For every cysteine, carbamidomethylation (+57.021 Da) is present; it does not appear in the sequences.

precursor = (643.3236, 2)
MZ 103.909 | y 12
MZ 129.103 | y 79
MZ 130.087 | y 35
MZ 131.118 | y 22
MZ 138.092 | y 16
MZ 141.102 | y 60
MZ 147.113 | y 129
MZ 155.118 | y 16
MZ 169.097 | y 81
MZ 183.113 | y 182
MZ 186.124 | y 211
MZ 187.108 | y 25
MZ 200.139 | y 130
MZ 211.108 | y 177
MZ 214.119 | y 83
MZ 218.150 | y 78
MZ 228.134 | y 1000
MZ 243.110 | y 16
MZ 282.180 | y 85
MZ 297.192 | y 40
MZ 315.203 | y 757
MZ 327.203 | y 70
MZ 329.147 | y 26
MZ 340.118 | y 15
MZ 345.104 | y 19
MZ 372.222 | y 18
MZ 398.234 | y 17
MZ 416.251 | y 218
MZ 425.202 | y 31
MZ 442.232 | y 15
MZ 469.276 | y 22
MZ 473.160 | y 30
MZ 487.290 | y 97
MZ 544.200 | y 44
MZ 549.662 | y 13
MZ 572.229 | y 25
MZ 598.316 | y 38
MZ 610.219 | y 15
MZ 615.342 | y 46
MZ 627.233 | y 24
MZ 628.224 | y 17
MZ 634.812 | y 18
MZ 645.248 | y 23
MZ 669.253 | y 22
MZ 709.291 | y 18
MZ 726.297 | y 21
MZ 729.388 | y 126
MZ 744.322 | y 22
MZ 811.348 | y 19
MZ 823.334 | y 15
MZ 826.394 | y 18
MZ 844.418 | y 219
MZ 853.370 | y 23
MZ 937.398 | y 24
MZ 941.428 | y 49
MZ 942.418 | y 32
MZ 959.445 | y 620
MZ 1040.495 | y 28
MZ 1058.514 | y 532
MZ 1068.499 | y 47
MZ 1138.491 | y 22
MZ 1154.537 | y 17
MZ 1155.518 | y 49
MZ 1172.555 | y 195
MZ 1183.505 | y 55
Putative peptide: INVDDNQATPAK - confident, 99%
Formula: C53H88N16O21
Calculated mass: 1284.6310 Da
Mass error: +1.3 ppm
Explained intensity: 86%
Species: Burkholderia thailandensis
Measured neutral mass: 1284.633 Da
Order not fixed by the main ion series: none
Assigned peaks:
y1: 147.113
y2: 218.150
y3: 315.203
y4: 416.251
y5: 487.290
y6: 615.342
y7: 729.388
y8: 844.418
y9: 959.445
y10: 1058.514
y11: 1172.555
b2: 228.134
b3: 327.203
b4: 442.232
b10: 1068.499
y1-H2O: 129.103
y1-NH3: 130.087
y3-H2O: 297.192
y5-H2O: 469.276
y6-NH3: 598.316
y9-H2O: 941.428
y9-NH3: 942.418
y10-H2O: 1040.495
y11-H2O: 1154.537
b2-NH3: 211.108
b4-NH3: 425.202
b8-NH3: 853.370
a2: 200.139
precursor-NH3++: 634.812
int(PA-CO): 141.102
int(PA): 169.097
int(NV-CO): 186.124
int(NV): 214.119
int(NQ): 243.110
int(NVD): 329.147
int(DDN): 345.104
int(DDNQ): 473.160

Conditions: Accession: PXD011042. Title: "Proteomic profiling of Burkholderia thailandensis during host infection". Species in the dataset: Homo sapiens and Burkholderia thailandensis. Sample details: extract: total lysate (input); fraction: gel band 10. The protease used was trypsin. Spectrometer: Q Exactive.